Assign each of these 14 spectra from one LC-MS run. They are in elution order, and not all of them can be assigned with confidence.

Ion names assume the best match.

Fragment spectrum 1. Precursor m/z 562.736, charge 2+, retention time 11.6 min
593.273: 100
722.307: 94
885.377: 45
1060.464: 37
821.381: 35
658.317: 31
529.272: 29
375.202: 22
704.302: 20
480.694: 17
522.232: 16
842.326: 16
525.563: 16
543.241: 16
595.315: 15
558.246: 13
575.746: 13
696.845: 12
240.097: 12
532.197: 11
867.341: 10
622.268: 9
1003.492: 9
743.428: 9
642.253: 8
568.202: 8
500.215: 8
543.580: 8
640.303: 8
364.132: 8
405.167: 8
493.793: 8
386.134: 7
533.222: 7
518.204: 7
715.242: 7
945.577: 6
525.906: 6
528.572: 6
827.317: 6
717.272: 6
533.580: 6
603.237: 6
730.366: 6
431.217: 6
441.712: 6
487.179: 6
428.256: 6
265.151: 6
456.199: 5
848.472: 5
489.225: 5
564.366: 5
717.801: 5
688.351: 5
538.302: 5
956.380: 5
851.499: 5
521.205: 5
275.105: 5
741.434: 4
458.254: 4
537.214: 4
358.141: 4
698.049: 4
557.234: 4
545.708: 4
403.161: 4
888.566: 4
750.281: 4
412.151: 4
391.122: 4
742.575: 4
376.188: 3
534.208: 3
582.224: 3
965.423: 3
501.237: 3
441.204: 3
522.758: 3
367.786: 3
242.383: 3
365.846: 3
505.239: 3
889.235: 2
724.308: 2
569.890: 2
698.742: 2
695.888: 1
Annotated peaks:
y(5)+ 593.273
y(6)+ 722.307
y(7)+ 885.377
y(7)-CH4SO+ 821.381
y(6)-CH4SO+ 658.317
y(5)-CH4SO+ 529.272
y(3)+ 375.202
y(6)-H2O+ 704.302
y(4)+ 522.232
b(2)+ 240.097
b(4)+ 532.197
b(3)-NH3+ 386.134
b(5)+ 603.237
b(3)+ 403.161
b(6)+ 750.281
ID: (pyro)-EQYEAM(ox)AER [tentative]

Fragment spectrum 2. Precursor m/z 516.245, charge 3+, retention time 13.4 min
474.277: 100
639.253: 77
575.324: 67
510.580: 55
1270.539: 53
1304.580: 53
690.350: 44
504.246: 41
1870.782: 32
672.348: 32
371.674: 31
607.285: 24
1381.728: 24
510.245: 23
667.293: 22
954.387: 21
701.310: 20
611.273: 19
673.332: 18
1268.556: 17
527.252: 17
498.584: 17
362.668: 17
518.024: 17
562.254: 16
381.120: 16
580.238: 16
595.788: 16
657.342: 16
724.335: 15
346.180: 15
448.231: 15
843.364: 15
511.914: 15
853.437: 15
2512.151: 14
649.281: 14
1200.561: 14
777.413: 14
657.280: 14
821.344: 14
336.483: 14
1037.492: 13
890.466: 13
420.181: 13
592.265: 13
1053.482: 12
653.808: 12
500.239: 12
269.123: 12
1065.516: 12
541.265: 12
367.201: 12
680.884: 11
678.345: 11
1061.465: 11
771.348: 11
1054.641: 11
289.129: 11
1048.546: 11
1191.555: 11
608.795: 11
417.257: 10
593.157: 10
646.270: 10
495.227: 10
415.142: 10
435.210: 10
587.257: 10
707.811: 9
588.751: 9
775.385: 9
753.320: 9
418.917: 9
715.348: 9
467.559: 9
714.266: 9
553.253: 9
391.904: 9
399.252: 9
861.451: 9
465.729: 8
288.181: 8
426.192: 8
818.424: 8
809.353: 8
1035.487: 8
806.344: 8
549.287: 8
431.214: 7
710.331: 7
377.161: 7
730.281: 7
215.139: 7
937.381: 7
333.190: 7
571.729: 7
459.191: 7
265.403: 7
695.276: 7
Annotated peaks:
y(4)+ 474.277
b(5)-H2O+ 639.253
y(5)+ 575.324
y(6)+ 690.350
precursor-H2O+++ 510.245
b(8)-H2O+ 954.387
y(9)++ 527.252
y(8)+ 890.466
y(3)+ 417.257
b(6)-NH3+ 753.320
y(9)-H2O+ 1035.487
b(6)-NH3++ 377.161
a(2)+ 215.139
ID: ELNHM(diox)LSDTGNRK [fairly confident]
Taxon: Homo sapiens

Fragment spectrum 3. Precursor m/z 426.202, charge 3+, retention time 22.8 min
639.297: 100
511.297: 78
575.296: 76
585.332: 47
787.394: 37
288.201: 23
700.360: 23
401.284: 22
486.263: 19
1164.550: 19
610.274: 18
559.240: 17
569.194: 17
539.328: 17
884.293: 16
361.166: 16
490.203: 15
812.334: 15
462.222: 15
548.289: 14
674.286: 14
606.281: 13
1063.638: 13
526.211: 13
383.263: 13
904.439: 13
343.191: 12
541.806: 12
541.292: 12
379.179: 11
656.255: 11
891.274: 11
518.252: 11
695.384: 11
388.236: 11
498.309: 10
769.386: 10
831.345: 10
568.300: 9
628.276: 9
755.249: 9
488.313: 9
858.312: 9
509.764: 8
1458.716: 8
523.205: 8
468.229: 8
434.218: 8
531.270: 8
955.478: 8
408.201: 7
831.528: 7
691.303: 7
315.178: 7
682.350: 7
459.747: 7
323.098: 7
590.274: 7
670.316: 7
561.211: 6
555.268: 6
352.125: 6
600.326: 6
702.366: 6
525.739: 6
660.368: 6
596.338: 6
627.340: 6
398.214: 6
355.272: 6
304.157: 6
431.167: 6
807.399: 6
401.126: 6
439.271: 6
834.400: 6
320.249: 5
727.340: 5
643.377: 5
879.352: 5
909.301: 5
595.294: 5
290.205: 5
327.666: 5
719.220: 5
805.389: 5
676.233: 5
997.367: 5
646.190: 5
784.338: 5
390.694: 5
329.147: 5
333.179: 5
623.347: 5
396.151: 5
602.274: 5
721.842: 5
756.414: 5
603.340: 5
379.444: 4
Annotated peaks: nothing assigned
ID: unidentified

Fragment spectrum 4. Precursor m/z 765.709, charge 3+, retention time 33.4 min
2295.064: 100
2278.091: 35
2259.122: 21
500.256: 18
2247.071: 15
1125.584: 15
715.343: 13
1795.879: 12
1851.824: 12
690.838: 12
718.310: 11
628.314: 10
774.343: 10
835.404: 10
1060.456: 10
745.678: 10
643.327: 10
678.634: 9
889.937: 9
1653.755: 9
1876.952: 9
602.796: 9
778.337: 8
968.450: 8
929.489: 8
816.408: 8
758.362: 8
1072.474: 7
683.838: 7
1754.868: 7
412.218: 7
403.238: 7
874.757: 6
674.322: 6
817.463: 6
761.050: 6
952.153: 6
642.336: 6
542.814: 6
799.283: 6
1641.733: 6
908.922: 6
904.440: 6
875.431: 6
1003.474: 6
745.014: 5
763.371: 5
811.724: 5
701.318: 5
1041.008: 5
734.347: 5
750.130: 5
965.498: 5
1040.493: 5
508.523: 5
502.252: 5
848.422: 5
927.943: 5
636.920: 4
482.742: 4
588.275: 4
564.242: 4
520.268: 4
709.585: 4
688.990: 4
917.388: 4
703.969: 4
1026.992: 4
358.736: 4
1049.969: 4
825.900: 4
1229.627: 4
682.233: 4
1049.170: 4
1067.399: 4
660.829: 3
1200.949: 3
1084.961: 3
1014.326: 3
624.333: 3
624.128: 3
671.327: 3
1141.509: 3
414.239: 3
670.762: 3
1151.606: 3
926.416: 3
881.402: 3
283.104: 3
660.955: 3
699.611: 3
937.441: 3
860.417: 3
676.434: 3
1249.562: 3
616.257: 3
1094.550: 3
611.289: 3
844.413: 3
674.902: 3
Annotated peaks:
y(4)+ 500.256
y(6)+ 715.343
b(17)+ 1795.879
y(5)+ 628.314
b(17)-NH3++ 889.937
y(15)+ 1653.755
y(8)+ 929.489
y(7)+ 816.408
b(13)++ 683.838
b(6)+ 642.336
b(9)+ 965.498
y(19)++ 1040.493
b(16)-NH3++ 825.900
b(6)-H2O+ 624.333
y(5)-NH3+ 611.289
ID: SKPVETPPEQN(deam)GTLTSQPNNR [leaning] / SKPVETPPEQ(deam)NGTLTSQPNNR [doubtful]
Taxon: Homo sapiens

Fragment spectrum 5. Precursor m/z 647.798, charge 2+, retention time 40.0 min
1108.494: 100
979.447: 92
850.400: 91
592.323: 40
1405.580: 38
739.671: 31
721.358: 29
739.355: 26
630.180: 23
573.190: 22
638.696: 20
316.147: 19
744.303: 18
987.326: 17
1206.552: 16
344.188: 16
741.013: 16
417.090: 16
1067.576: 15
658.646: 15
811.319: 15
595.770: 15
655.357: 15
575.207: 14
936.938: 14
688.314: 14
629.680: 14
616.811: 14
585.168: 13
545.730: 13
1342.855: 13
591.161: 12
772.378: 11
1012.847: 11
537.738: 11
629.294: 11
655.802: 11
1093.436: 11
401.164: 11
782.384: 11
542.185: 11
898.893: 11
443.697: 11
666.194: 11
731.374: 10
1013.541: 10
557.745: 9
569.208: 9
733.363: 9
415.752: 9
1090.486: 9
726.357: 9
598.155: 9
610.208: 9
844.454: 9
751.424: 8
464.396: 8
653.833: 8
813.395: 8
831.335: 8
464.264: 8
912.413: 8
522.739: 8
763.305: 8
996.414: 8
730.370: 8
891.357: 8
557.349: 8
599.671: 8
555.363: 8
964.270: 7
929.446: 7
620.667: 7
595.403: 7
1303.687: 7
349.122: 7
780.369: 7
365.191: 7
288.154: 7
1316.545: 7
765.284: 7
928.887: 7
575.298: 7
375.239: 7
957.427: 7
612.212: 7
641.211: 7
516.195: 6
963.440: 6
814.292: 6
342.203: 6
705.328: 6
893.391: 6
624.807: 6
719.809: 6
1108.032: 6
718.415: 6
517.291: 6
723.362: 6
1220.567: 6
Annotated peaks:
y(8)+ 1108.494
y(7)+ 979.447
y(6)+ 850.400
y(4)+ 592.323
y(5)+ 721.358
b(3)+ 316.147
y(9)-NH3++ 595.770
y(8)-H2O+ 1090.486
b(7)+ 831.335
y(3)+ 464.264
y(2)+ 365.191
a(3)+ 288.154
y(4)-NH3+ 575.298
internal EEEQ 516.195
ID: SVEEEEQVW(kyn)R [fairly confident]
Taxon: Homo sapiens

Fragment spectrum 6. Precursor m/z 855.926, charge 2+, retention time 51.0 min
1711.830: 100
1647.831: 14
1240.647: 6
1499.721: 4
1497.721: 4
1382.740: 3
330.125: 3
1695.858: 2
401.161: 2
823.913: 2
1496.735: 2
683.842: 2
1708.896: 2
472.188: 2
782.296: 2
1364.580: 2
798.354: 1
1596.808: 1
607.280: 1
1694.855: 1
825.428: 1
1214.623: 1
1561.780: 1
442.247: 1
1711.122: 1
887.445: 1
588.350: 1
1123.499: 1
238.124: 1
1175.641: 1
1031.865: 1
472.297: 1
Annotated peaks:
b(3)+ 330.125
b(4)+ 401.161
precursor-CH4SO++ 823.913
y(13)+ 1496.735
b(7)+ 782.296
b(10)+ 1123.499
ID: DVDAAYM(ox)NKVELQAK [leaning] / DVDAAFM(diox)NKVELQAK [doubtful]

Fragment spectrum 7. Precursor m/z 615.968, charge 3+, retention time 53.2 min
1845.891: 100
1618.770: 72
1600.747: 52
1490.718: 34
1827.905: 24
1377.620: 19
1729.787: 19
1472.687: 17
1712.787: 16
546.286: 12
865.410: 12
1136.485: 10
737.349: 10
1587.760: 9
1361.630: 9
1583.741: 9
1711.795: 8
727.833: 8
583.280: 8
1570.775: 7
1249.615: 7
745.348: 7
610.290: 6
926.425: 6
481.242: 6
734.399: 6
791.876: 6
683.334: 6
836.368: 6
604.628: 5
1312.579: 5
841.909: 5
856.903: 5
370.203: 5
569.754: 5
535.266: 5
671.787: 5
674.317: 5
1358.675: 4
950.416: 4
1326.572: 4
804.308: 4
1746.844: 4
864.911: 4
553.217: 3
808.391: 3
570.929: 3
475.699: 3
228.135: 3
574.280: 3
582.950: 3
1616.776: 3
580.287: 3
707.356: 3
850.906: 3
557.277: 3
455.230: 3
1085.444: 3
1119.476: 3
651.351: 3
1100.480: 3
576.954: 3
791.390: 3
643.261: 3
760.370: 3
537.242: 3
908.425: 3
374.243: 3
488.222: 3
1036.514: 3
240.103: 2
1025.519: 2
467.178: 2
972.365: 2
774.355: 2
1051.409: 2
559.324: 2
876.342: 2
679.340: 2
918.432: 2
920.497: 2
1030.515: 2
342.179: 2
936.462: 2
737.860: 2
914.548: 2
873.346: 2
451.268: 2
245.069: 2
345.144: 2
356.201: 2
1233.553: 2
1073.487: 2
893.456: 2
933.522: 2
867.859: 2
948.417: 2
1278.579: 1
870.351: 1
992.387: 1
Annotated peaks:
y(14)+ 1618.770
y(14)-H2O+ 1600.747
y(13)+ 1490.718
y(12)+ 1377.620
y(15)-NH3+ 1729.787
b(13)+ 1472.687
y(5)+ 546.286
y(15)-NH3++ 865.410
y(10)+ 1136.485
y(13)-NH3++ 737.349
b(13)-H2O++ 727.833
precursor-NH3+++ 610.290
y(6)+ 683.334
y(15)+ 1746.844
y(15)-H2O++ 864.911
y(8)++ 475.699
b(2)+ 228.135
y(15)+++ 582.950
y(10)-NH3+ 1119.476
y(3)+ 374.243
y(8)-NH3++ 467.178
y(6)++ 342.179
b(4)-H2O+ 451.268
ID: VQQLQISVDQHGDNLK and an aluminium ion in place of three protons (+23.958 Da), position not fixed by the fragments [fairly confident]
Taxon: Homo sapiens

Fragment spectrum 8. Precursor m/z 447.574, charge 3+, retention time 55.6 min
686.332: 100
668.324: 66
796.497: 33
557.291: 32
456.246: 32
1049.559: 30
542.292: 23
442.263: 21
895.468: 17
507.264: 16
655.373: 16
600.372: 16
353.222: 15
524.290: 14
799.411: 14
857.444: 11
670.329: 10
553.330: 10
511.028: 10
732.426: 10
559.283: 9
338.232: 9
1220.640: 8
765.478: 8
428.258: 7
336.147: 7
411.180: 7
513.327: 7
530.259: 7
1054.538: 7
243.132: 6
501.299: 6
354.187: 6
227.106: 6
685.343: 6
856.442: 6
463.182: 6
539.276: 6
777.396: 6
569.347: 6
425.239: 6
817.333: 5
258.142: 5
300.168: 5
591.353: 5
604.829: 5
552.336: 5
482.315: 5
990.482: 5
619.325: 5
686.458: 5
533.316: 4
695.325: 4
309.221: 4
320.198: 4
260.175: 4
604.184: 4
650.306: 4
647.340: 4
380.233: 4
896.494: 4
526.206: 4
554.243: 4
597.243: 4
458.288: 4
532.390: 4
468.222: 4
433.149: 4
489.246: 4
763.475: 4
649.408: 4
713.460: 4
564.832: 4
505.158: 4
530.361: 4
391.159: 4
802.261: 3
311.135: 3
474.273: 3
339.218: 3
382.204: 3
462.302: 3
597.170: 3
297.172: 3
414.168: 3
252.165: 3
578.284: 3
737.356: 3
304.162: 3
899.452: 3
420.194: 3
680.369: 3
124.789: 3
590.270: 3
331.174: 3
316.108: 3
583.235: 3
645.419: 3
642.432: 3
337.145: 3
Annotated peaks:
y(6)+ 686.332
y(6)-H2O+ 668.324
y(5)+ 557.291
b(5)+ 542.292
y(4)+ 442.263
b(6)+ 655.373
b(5)-H2O+ 524.290
y(7)+ 799.411
y(8)+ 856.442
y(5)-H2O+ 539.276
y(4)-NH3+ 425.239
y(2)+ 258.142
y(11)-H2O++ 604.829
b(8)+ 899.452
ID: NKLEGLEDALQ(-nh3)K [leaning]

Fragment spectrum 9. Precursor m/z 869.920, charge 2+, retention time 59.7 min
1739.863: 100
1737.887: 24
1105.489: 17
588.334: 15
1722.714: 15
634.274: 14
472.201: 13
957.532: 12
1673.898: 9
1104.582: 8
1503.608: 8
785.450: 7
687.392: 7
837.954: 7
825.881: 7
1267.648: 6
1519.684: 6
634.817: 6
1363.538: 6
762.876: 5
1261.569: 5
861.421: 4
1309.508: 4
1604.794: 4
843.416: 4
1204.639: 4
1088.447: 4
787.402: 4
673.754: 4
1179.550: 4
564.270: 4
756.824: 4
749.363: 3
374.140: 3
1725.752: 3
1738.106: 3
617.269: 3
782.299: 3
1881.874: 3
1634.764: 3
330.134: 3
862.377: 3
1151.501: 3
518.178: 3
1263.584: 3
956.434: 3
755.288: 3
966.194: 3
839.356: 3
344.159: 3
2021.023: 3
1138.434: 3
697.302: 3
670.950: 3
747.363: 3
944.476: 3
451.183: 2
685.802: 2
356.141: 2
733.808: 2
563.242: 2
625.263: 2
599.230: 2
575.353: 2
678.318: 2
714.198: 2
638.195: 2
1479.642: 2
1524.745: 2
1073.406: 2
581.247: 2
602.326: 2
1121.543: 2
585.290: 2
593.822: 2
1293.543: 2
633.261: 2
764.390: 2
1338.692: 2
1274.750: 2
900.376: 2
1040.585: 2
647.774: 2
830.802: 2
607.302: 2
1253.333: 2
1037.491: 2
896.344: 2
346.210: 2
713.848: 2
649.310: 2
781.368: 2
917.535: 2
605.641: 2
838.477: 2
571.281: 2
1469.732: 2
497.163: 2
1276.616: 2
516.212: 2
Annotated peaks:
y(5)+ 588.334
b(5)+ 472.201
y(8)+ 957.532
y(9)+ 1104.582
y(6)+ 687.392
y(10)+ 1267.648
y(13)++ 762.876
precursor-NH3++ 861.421
b(7)+ 782.299
b(3)+ 330.134
b(10)+ 1151.501
y(13)+ 1524.745
y(11)+ 1338.692
b(8)+ 896.344
y(3)+ 346.210
ID: DVDAAYM(ox)NK(fo)VELQAK [fairly confident]

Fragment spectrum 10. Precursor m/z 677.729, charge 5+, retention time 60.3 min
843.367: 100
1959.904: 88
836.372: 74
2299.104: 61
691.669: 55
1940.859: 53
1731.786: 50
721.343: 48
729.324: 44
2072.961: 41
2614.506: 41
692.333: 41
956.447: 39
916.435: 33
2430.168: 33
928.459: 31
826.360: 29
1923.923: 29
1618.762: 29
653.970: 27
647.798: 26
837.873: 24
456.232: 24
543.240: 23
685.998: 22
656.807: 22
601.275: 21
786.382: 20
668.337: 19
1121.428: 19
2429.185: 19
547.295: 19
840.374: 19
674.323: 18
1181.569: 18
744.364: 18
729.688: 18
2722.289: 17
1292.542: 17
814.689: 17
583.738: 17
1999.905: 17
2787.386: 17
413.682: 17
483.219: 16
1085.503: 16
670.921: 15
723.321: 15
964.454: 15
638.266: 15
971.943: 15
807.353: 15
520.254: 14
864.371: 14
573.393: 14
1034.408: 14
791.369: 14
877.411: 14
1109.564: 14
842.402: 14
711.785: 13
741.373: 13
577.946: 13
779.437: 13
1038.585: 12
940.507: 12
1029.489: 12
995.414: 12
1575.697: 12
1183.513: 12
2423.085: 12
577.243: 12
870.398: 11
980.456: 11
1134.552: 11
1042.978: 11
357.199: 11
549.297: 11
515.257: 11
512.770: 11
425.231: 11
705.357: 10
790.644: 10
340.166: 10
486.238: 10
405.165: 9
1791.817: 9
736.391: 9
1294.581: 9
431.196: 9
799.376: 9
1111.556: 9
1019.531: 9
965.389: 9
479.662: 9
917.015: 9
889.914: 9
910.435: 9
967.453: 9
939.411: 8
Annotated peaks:
b(7)+ 843.367
y(19)+ 1959.904
y(9)+ 836.372
y(20)+++ 691.669
y(17)+ 1731.786
y(8)+ 721.343
b(6)+ 729.324
y(20)+ 2072.961
b(8)+ 956.447
a(8)+ 928.459
b(7)-NH3+ 826.360
y(19)+++ 653.970
y(13)++ 647.798
b(11)++ 656.807
b(5)+ 601.275
y(23)+ 2429.185
precursor-NH3^5 674.323
b(7)-NH3++ 413.682
b(9)+ 1085.503
y(10)+ 964.454
y(19)-NH3++ 971.943
y(17)+++ 577.946
b(29)-NH3++ 1575.697
y(19)++ 980.456
b(4)+ 486.238
y(13)+ 1294.581
b(8)-NH3+ 939.411
ID: NTNRDQNLENLIEVNSHVSENKN(deam)GSSNTGAK [fairly confident]
Taxon: Homo sapiens

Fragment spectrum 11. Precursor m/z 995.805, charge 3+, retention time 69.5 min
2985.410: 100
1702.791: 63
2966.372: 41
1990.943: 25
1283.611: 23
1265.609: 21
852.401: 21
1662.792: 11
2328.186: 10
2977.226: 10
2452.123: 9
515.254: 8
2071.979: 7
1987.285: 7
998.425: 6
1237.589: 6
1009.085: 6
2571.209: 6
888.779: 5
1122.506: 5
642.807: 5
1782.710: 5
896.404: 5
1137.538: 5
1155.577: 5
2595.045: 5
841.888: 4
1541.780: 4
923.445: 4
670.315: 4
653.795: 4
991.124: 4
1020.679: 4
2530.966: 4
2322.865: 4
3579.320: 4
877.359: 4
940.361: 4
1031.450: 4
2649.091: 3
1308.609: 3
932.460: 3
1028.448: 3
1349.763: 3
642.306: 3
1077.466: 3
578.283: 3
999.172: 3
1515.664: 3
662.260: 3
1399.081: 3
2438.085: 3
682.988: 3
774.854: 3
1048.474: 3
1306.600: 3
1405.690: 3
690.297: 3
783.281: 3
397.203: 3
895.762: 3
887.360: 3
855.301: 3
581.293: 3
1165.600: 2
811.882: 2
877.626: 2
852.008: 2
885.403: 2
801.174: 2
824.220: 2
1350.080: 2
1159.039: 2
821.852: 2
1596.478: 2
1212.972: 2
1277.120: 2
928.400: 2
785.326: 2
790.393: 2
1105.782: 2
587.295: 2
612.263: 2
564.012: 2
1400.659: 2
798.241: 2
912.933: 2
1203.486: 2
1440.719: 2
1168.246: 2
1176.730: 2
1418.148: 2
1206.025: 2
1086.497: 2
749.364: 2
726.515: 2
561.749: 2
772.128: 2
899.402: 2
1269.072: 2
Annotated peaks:
precursor+ 2985.410
y(16)+ 1702.791
b(12)+ 1283.611
b(12)-H2O+ 1265.609
b(16)-NH3+ 1662.792
b(5)+ 515.254
b(20)-H2O+ 2071.979
y(10)+ 1122.506
b(12)++ isotope 642.807
y(8)+ 896.404
b(11)-H2O+ 1137.538
b(11)+ 1155.577
b(18)-H2O++ 923.445
y(6)+ 670.315
y(12)++ 653.795
b(18)++ 932.460
b(12)++ 642.306
b(11)++ 578.283
y(12)+ 1306.600
internal PPTTPS 581.293
b(9)-NH3+ 928.400
y(10)++ 561.749
ID: SDVGRW(ox)GGNPLQPPTTPSPEPEPEPDGR [doubtful]

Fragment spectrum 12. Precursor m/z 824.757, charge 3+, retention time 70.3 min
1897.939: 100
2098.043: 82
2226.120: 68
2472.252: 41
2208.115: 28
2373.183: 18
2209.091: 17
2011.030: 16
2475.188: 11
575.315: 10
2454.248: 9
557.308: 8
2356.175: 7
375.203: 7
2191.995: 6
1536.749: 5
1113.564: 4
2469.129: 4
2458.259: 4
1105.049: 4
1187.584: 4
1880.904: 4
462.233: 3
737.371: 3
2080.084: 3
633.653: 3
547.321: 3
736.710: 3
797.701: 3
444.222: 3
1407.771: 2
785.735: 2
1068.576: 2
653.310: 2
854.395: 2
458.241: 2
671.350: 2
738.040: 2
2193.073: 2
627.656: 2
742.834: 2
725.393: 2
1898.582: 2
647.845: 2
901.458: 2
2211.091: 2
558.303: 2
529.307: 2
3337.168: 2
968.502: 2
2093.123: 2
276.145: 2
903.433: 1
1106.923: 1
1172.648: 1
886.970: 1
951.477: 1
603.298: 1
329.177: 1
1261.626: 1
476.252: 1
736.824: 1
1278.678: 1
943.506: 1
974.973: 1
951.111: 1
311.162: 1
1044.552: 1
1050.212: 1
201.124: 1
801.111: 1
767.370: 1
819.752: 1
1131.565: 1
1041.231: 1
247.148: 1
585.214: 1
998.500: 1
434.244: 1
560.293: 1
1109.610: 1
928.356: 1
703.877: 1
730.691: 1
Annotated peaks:
y(16)+ 1897.939
y(18)+ 2098.043
y(19)+ 2226.120
y(19)-H2O+ 2208.115
y(20)+ 2373.183
y(19)-NH3+ 2209.091
y(17)+ 2011.030
b(5)+ 575.315
b(5)-H2O+ 557.308
y(20)-NH3+ 2356.175
b(3)+ 375.203
y(19)++ 1113.564
y(19)-NH3++ 1105.049
y(16)-NH3+ 1880.904
b(4)+ 462.233
y(18)-H2O+ 2080.084
a(5)+ 547.321
b(4)-H2O+ 444.222
y(5)+ 653.310
y(7)+ 854.395
b(5)-NH3+ 558.303
b(18)-H2O+ 2093.123
internal QSL 329.177
y(11)-NH3+ 1261.626
y(11)+ 1278.678
internal SL 201.124
y(6)+ 767.370
b(2)+ 247.148
y(12)++ 703.877
ID: VFQSLPHE(me)NKPLTLSNYQTNK [doubtful]

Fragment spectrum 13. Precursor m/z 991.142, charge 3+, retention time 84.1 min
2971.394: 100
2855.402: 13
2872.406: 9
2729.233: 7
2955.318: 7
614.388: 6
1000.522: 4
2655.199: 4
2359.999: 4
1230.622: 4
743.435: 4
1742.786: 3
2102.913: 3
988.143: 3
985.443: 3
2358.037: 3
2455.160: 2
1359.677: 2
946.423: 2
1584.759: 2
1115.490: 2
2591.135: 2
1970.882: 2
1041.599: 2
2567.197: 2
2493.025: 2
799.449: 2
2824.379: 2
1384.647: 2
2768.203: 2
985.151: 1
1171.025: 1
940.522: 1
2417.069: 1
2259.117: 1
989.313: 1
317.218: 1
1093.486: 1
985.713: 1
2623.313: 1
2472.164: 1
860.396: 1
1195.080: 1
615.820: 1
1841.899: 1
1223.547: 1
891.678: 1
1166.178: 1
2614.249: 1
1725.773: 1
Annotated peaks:
precursor+ 2971.394
y(6)+ 614.388
y(9)+ 1000.522
b(24)+ 2655.199
y(11)+ 1230.622
y(7)+ 743.435
y(19)+ 2102.913
b(21)+ 2358.037
y(12)+ 1359.677
b(25)++ 1384.647
precursor-H2O+++ 985.151
b(9)+ 940.522
y(3)+ 317.218
y(11)++ 615.820
ID: LKPNTPFAATSS(ph)M(ox)GLETEEQEPSIIGK [doubtful] / LKPNTPFAATS(ph)SM(ox)GLETEEQEPSIIGK [doubtful] / LKPNTPFAAT(ph)SSM(ox)GLETEEQEPSIIGK [doubtful] / LKPNT(ph)PFAATSSM(ox)GLETEEQEPSIIGK [doubtful]
Taxon: Homo sapiens

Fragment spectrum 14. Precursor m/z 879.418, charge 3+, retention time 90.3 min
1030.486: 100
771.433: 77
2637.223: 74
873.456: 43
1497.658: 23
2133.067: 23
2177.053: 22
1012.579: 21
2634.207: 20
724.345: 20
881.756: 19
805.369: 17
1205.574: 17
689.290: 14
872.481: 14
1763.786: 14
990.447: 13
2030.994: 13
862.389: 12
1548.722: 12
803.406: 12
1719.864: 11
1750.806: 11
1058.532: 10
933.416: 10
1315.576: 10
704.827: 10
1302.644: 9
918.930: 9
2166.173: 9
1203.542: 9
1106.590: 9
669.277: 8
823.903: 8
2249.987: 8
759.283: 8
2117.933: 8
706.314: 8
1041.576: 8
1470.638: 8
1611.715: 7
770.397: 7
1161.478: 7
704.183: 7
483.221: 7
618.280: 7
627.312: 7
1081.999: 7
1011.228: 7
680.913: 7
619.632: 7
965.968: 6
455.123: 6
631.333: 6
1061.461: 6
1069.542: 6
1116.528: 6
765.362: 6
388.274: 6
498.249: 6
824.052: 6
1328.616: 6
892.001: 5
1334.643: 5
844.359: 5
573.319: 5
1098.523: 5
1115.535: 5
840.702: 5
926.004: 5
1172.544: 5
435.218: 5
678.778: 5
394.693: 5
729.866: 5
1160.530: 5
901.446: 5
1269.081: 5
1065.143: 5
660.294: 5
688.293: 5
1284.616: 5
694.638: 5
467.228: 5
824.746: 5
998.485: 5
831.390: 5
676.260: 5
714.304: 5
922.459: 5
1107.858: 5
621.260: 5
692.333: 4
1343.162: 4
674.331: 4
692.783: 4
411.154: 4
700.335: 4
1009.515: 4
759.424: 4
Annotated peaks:
y(7)+ 771.433
b(7)+ 805.369
y(11)+ 1205.574
y(8)+ 872.481
b(9)+ 990.447
b(8)+ 862.389
y(10)+ 1058.532
b(12)+ 1302.644
b(11)+ 1203.542
y(15)++ 823.903
b(6)+ 706.314
y(18)++ 965.968
y(14)-H2O++ 765.362
y(12)+ 1334.643
b(6)-H2O+ 688.293
b(12)-H2O+ 1284.616
ID: EFSN(deam)QVVGQVNVEM(ox)DATPGIDLTR [leaning] / EFSNQ(deam)VVGQVNVEM(ox)DATPGIDLTR [doubtful]
Taxon: Homo sapiens

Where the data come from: Sample organism: Homo sapiens. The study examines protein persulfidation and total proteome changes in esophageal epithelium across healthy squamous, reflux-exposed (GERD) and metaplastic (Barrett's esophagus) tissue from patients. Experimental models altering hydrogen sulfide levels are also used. Recorded for this sample: material: esophageal biopsy. Cleaved with trypsin. Data acquired on timsTOF Pro 2.